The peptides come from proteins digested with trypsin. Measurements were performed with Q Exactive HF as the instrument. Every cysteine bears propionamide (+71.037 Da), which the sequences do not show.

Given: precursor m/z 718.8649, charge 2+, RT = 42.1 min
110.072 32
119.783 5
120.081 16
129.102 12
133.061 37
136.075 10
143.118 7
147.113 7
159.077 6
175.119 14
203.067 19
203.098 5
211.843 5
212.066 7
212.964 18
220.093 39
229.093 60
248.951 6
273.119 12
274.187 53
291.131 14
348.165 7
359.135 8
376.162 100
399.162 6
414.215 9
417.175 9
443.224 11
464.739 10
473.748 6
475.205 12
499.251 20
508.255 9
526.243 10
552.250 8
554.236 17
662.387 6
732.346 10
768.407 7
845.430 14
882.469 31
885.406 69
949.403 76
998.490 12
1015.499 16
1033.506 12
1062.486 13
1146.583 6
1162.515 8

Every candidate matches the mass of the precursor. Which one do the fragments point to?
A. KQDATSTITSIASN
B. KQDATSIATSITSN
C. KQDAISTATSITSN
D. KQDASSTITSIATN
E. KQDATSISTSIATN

A. Matched ions (b and y): 9 for A, 3 for B, 3 for C, 2 for D and 2 for E.

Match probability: 0.99
Fragment matches: y1 +N (133.06), y2 +S (220.09), y3 +A (291.13), b4 (443.22), b7 +TST (732.35), b8 +I (845.43), b9++ +T (473.75), b10 +S (1033.51), b11 +I (1146.58), y2-NH3 (203.07), y3-H2O (273.12), b8-H2O++ (414.22), b9-H2O++ (464.74), b10-H2O (1015.50), b10-H2O++ (508.26)